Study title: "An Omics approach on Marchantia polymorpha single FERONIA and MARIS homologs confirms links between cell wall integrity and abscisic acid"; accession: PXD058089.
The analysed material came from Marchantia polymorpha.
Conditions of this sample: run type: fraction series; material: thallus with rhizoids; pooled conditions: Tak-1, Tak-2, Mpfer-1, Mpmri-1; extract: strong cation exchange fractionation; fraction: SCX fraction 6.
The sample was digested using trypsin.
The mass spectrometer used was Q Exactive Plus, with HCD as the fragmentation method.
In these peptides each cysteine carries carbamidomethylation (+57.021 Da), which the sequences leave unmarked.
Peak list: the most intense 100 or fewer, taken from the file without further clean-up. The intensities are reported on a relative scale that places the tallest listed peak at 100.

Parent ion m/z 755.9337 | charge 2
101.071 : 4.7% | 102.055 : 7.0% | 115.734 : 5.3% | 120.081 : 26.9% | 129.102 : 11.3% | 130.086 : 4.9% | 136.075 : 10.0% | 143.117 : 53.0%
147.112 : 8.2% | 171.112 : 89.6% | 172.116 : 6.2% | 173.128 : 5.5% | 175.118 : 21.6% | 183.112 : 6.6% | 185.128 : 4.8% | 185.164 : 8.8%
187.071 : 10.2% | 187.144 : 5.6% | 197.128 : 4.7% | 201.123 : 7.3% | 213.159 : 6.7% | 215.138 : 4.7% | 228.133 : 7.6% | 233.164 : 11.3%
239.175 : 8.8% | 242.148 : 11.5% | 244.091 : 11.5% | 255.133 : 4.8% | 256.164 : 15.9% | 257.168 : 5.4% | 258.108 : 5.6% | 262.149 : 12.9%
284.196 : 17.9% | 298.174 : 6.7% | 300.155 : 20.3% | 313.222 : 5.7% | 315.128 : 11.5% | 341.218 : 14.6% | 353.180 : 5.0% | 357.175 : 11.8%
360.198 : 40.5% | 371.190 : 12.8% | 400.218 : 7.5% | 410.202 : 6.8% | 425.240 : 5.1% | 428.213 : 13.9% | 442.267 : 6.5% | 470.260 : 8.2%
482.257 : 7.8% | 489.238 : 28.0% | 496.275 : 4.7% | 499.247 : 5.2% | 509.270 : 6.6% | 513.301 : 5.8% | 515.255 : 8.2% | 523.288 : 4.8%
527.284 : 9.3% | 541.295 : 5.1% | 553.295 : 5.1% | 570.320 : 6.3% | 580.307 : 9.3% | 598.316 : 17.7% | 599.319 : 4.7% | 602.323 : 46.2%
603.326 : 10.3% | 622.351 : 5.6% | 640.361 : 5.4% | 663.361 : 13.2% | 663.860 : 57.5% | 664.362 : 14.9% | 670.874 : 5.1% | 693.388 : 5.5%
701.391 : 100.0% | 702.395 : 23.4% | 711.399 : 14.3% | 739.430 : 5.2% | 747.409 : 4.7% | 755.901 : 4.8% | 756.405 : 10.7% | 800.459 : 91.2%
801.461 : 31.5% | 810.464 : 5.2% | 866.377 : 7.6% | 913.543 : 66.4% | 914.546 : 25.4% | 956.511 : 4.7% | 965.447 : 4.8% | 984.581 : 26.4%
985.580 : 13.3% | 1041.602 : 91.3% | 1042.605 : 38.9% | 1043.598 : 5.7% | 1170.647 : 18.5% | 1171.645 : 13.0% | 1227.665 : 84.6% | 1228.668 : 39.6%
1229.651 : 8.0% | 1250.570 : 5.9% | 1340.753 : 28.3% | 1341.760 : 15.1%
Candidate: AVLGEGALVVLEGQR, probability 99%
Chemical formula: C66H115N19O21 | Intensity explained: 76% | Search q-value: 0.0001 | Protein match: DUF1731 domain-containing protein (AXG93_786s1230, A0A176WIY7) | Residues: 364-378 | Protein's organism: Marchantia polymorpha | Order not fixed by the main ion series: A1-V2, G13-Q14
Peak assignments: {"101.071": "immonium Q", "102.055": "immonium E", "143.117": "a2", "171.112": "b2", "172.116": "b2 isotope", "175.118": "y1", "185.128": "int(AL)", "185.164": "int(VL-CO)", "187.071": "int(GE)", "213.159": "int(VL)", "242.148": "int(GAL)", "244.091": "int(GEG)", "258.108": "int(EGA)", "284.196": "b3", "300.155": "int(LGE)", "313.222": "a4", "315.128": "int(EGQ)", "341.218": "b4", "357.175": "int(LGEG)", "360.198": "y3", "371.190": "int(EGAL)", "428.213": "int(LEGQ)", "442.267": "a5", "470.260": "b5", "489.238": "y4", "509.270": "b6-H2O", "527.284": "b6", "570.320": "a7", "580.307": "b7-H2O", "598.316": "b7", "599.319": "b7 isotope", "602.323": "y5", "603.326": "y5 isotope", "670.874": "y13++", "693.388": "b8-H2O", "701.391": "y6", "702.395": "y6 isotope", "711.399": "b8", "800.459": "y7", "801.461": "y7 isotope", "810.464": "b9", "913.543": "y8", "914.546": "y8 isotope", "984.581": "y9", "985.580": "y9 isotope", "1041.602": "y10", "1042.605": "y10 isotope", "1170.647": "y11", "1171.645": "y11 isotope", "1227.665": "y12", "1228.668": "y12 isotope", "1340.753": "y13", "1341.760": "y13 isotope"}